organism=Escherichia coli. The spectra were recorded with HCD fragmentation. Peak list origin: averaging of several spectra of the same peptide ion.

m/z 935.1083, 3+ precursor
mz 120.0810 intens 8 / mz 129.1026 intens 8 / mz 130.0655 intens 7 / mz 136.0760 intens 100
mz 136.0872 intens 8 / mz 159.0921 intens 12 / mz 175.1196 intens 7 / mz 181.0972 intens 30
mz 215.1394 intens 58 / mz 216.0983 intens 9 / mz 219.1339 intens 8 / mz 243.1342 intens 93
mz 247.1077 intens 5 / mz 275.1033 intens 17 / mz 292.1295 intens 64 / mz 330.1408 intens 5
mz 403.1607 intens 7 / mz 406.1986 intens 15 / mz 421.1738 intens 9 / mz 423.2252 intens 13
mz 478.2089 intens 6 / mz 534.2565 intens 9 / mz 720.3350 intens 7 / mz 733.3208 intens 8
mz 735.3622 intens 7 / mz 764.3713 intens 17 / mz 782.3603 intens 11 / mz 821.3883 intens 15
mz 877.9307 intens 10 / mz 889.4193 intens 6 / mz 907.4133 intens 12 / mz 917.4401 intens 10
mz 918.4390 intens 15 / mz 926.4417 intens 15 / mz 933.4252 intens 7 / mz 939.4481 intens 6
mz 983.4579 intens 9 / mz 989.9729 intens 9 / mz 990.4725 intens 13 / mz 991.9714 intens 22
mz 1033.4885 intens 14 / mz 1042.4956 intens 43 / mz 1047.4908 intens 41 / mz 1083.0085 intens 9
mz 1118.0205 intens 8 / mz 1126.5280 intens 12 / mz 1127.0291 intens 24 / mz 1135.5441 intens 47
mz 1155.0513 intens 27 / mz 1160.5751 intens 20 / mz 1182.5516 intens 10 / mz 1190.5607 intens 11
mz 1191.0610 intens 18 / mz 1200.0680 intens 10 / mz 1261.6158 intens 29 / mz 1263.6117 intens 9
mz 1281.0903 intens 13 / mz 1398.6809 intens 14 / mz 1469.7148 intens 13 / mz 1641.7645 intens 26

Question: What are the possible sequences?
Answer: LEYQWTNNIGDAHTIGTRPDNGMLS (0.99)

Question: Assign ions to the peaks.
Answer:
ion	m/z
immonium Y	136.08
b(2)	243.13
int(YQ)	292.13
a(2)	215.14
y(21)^2+	1135.54
y(20)^2+	1042.50
y(10)	1047.49
y(12)	1261.62
y(16)	1641.76
y(21)-17^2+	1127.03
y(19)^2+	991.97
y(11)	1160.58
y(22)-17^2+	1191.06
b(3)	406.20
b(6)	821.39
y(18)-17^2+	926.44
y(13)	1398.68
y(20)-18^2+	1033.49
y(9)	990.47
y(14)	1469.71
y(23)^2+	1281.09
y(21)-18^2+	1126.53
immonium W	159.09
b(21)-17^2+	1190.56
y(17)^2+	877.93
b(4)	534.26
y(19)-17^2+	983.46
int(EYQ)	421.17
int(TN)	216.10
y(2)	219.13
y(7)	733.32
y(14)^2+	735.36
b(5)	720.34
int(EYQ-18)	403.16
y(8)	889.42
int(YQW)	478.21
int(TNN)	330.14

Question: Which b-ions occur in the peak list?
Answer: b2, b3, b4, b5 and b6.